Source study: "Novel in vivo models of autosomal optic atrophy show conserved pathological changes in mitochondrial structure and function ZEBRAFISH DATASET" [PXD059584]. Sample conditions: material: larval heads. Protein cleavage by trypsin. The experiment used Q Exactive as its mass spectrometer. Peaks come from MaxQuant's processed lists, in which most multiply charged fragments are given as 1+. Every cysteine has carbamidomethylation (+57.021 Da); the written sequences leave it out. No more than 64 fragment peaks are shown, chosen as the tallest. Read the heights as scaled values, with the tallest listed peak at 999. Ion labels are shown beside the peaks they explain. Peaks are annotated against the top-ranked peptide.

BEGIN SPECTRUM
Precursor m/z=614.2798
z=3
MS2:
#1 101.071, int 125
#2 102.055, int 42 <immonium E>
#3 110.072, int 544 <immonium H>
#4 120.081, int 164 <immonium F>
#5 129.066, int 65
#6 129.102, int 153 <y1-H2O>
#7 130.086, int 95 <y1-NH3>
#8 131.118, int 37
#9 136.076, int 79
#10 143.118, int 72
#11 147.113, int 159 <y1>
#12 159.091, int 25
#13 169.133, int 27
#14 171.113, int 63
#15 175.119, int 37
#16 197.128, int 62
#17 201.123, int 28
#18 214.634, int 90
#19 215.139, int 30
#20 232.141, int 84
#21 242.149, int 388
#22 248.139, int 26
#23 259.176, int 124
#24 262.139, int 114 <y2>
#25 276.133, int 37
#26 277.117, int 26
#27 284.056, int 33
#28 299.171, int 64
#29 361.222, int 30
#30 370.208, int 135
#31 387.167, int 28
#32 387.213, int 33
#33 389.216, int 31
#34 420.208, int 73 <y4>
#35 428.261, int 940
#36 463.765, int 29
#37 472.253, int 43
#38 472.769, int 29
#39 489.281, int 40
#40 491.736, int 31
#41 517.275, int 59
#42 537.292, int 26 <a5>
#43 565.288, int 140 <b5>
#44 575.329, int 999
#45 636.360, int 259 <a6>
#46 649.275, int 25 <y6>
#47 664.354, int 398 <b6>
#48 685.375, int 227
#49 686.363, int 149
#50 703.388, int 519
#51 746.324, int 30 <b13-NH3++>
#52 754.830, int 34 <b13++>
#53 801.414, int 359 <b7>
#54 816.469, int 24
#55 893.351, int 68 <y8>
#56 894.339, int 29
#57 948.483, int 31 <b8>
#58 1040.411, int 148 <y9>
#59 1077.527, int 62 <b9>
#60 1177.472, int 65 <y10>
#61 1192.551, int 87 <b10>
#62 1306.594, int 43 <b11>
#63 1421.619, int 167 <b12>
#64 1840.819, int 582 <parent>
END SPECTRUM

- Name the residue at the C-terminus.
  Lysine, i.e. K.

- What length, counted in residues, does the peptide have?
  Its length is 16 residues.

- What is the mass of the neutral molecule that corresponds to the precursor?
  Taking the proton mass 1.00728 off the m/z and then multiplying by 3 gives 1839.818 Da.

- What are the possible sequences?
  - RGFGFVHFEDNDSADK: almost certain